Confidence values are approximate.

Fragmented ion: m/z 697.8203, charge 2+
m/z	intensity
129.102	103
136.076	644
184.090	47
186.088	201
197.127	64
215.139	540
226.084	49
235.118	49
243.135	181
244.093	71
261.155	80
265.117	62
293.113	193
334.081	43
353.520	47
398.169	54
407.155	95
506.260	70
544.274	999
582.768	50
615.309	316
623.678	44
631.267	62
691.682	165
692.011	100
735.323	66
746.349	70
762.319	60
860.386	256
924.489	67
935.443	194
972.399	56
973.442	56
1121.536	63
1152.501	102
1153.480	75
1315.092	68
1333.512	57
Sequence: EIYENMAPGENK
Confidence: confident
Formula: C59H91N15O22S | Mass error: +5.5 ppm | Bond coverage: 6 of 11 | Neutral mass: 1393.626 Da | Order not fixed by the main ion series: E1-I2, Y3-E4, P8-E10, N11-K12
Peak assignments: y5 at 544.274 | immonium Y at 136.076 | a2 at 215.139 | y6 at 615.309 | y8 at 860.386 | internal YE at 293.113 | b2 at 243.135 | y1-H2O at 129.102 | y10 at 1152.501 | internal YEN at 407.155 | y2 at 261.155 | y7 at 746.349 | b5-H2O at 631.267 | internal YE-CO at 265.117 | b6-H2O at 762.319 | y9-NH3 at 972.399
Apparently also in the isolation window: QDGPLPKPHSVSLNDTETR/3 at m/z 697.69, with b2 at 244.093 | b4 at 398.169 | y4 at 506.260 | y6 at 735.323 | y8 at 935.443 | y10 at 1121.536

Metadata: Taxon: Mus musculus. Conditions of this sample: strain: EMT6; tumor type: breast cancer; extract: membrane-enriched fraction. Cleavage enzyme: trypsin. Acquisition: HCD on Q Exactive.